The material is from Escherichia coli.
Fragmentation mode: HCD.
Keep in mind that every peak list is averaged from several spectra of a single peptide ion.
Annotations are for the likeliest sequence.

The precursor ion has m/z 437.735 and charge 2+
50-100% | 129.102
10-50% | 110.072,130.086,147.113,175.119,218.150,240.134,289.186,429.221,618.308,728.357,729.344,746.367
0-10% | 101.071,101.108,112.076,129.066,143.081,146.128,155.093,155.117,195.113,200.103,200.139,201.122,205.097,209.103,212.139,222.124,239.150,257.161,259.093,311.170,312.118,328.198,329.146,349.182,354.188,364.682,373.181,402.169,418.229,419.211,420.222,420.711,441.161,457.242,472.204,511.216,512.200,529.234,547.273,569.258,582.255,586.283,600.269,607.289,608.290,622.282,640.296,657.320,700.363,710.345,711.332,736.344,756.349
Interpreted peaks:
- 147.113: y1
- 218.150: y2
- 289.186: y3
- 418.229: y4
- 547.273: y5
- 618.308: y6
- 746.367: y7
- 257.161: b2
- 328.198: b3
- 457.242: b4
- 586.283: b5
- 657.320: b6
- 728.357: b7
- 364.682: b7^2
- 129.102: y1-H2O
- 130.086: y1-NH3
- 200.139: y2-H2O
- 201.122: y2-NH3
- 729.344: y7-NH3
- 239.150: b2-H2O
- 240.134: b2-NH3
- 311.170: b3-NH3
- 569.258: b5-NH3
- 640.296: b6-NH3
- 710.345: b7-H2O
- 711.332: b7-NH3
- 101.108: a1
- 700.363: a7
- 429.221: parent-NH3^2
- 143.081: internal AA
- 200.103: internal QA
- 259.093: internal EE
- 329.146: internal QAE
- 101.071: imm. Q
Ranked matches:
1. KQAEEAAK, almost certain, 99%
Modified residues: none
Chemical formula: C36H63N11O14
Taxon: Escherichia coli